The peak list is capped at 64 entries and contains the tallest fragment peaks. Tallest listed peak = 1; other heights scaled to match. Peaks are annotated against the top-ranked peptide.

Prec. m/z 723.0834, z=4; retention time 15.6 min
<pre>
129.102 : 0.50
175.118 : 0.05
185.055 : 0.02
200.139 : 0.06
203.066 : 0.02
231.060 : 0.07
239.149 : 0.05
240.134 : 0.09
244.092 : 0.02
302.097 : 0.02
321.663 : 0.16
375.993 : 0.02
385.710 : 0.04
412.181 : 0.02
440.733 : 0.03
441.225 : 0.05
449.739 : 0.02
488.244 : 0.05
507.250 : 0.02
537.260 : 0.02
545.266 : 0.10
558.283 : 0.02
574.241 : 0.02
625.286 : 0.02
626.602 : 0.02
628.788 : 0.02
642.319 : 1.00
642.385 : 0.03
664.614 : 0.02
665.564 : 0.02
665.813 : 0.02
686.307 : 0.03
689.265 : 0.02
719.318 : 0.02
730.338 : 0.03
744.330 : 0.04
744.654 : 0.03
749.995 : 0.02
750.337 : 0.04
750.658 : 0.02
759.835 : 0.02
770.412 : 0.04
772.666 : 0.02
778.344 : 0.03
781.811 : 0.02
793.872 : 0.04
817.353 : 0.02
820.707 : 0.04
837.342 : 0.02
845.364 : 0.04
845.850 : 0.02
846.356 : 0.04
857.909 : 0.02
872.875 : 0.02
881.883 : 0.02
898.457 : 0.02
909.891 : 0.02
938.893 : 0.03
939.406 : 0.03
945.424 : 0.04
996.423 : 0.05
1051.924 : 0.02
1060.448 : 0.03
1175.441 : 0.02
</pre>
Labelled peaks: y1 +R = 175.118 | y4 +PSE = 488.244 | y5 +G = 545.266 | y6 +P = 642.319 | y6^2+ = 321.663 | y7 +K = 770.412 | y7^2+ = 385.710 | y8^2+ +Q = 449.739 | y9^2+ +D = 507.250 | y11^2+ +QD = 628.788 | y12^2+ +D = 686.307 | y14^2+ +SK = 793.872 | y15^2+ +K = 857.909 | y23^3+ = 820.707 | y25^4+ +AK = 665.564 | b2 +DD = 231.060 | b3 +A = 302.097 | b5 +KK = 558.283 | b7 +GD = 730.338 | b8 +D = 845.364 | b19^2+ = 996.423 | b19^3+ = 664.614 | b20^2+ +Q = 1060.448 | b21^3+ +K = 749.995 | y6-NH3 = 625.286 | y8-H2O^2+ = 440.733 | y8-NH3^2+ = 441.225 | b4-H2O = 412.181 | b17-NH3^2+ = 872.875 | b20-NH3^2+ = 1051.924 | a2 = 203.066 | internal-AK = 200.139 | internal-DQ = 244.092 | y25^4+ iso1 = 665.813
Plausible peptides:
- DDAKKGDDGSGEKSKDQDDQKPGPSER 99%
Mods: none
Calculated monoisotopic mass: 2888.3020 Da
Precursor error: +0.9 ppm
Intensity explained: 63%
Protein's organism: Homo sapiens
Precursor neutral mass: 2888.304 Da
Order not shown by the fragments: G6-D7, G9-E12, S14-K15, Q17-D18, P24-E26

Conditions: This one is from Homo sapiens. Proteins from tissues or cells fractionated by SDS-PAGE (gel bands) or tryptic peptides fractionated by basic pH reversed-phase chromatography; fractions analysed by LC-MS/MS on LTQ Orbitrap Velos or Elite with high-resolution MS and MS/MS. Conditions of this sample: clinical group: histologically normal; time: fetal; material: liver; extract: basic reversed-phase peptide fractionation; method: basic reversed-phase fractionation, LTQ Orbitrap Elite; fraction: 27. Digest: trypsin. Acquired with HCD fragmentation.